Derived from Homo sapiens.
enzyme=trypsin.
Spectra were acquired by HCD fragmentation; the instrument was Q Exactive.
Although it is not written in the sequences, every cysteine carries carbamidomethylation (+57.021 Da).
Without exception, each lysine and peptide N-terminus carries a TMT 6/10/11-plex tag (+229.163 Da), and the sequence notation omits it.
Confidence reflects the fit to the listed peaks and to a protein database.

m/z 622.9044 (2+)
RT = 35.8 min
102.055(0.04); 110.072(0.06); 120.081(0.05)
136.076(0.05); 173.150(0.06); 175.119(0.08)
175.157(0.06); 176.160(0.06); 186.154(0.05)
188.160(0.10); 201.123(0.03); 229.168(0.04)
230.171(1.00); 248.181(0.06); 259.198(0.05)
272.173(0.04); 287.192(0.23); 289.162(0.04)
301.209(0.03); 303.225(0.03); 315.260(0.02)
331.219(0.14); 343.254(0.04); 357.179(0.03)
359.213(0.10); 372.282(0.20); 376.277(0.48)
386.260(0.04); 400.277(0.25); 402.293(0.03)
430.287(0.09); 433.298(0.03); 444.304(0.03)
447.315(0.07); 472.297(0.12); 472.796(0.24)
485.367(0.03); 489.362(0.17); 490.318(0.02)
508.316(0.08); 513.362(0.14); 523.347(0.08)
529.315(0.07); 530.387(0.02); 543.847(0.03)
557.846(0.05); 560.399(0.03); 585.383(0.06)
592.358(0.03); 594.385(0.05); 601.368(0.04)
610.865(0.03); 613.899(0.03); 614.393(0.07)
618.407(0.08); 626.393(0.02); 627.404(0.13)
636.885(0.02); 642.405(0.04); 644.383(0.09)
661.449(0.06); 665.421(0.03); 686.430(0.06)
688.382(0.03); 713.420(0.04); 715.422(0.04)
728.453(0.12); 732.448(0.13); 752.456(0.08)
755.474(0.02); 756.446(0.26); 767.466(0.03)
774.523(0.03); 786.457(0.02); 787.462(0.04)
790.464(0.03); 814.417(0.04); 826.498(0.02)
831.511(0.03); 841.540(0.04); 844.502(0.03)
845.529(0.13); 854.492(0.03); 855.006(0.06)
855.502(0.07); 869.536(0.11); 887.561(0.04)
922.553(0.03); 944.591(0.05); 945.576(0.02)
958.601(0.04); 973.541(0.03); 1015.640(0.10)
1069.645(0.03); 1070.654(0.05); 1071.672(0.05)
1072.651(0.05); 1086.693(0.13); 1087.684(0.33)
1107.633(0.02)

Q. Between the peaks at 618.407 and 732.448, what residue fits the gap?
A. Delta = 114.041; match: asparagine (N) (residue mass 114.043).

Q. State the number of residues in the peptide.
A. 7 residues in total.

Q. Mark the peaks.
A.
| m/z | ion |
|---|---|
| 102.055 | immonium E |
| 230.171 | whole tag |
| 259.198 | a1 |
| 287.192 | b1 |
| 357.179 | int. LNE |
| 372.282 | a2 |
| 376.277 | y1 |
| 400.277 | b2 |
| 485.367 | a3 |
| 489.362 | y2 |
| 513.362 | b3 |
| 613.899 | prec-H2O(2+) |
| 614.393 | prec-NH3(2+) |
| 618.407 | y3 |
| 627.404 | b4 |
| 715.422 | y4-NH3 |
| 728.453 | a5 |
| 732.448 | y4 |
| 756.446 | b5 |
| 841.540 | a6 |
| 845.529 | y5 |
| 869.536 | b6 |

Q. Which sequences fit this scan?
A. GILNEIK
Confidence: 0.95
Alternatives: none close

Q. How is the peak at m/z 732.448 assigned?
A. The ion y4 gives the peak at m/z 732.448; it corresponds to the last 4 residues (NEIK), charge 1+.

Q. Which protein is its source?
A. Complement component C8 beta chain (C8B, P07358), residues 405 to 411; the same sequence is also encoded elsewhere (other genes: 1).